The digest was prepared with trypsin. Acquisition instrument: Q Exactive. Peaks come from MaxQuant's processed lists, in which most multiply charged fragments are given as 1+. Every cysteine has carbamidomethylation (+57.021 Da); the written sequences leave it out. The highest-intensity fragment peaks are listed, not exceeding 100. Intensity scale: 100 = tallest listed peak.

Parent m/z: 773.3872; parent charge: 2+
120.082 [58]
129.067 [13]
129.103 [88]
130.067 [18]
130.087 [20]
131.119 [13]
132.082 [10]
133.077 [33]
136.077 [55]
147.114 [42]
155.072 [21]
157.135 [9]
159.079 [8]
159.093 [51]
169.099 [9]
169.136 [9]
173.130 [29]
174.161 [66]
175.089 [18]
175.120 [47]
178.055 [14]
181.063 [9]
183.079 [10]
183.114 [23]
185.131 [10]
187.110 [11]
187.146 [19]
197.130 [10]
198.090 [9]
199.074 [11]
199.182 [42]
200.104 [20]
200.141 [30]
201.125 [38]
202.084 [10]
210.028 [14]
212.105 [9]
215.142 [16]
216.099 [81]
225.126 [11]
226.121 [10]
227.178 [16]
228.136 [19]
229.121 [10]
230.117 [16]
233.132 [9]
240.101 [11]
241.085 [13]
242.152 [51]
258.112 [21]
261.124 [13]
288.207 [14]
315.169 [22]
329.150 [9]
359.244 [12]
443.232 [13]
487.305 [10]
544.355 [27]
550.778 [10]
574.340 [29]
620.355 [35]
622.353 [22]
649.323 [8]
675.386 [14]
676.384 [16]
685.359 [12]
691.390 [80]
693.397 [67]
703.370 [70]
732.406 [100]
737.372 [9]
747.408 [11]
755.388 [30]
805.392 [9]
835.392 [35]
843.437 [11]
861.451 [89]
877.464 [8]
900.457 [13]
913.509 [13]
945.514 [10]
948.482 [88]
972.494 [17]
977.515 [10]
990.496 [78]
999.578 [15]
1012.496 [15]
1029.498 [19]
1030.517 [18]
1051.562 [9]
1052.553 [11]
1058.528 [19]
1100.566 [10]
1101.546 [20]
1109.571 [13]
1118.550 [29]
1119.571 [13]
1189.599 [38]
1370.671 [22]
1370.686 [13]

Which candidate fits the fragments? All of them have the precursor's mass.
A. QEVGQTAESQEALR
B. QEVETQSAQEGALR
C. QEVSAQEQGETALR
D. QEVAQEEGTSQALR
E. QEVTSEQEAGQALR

D
How many b and y ions does each candidate match? 6 for A, 5 for B, 5 for C, 12 for D and 6 for E.

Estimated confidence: 90%
What each peak is: 175.120 (y1) | 230.117 (a2) | 240.101 (b2-H2O) | 241.085 (b2-NH3) | 258.112 (b2) | 288.207 (y2) | 329.150 (AQE internal) | 359.244 (y3) | 487.305 (y4) | 550.778 (y10-H2O^2) | 574.340 (y5) | 675.386 (y6) | 732.406 (y7) | 843.437 (y8-H2O) | 861.451 (y8) | 972.494 (y9-H2O) | 990.496 (y9) | 1118.550 (y10) | 1189.599 (y11)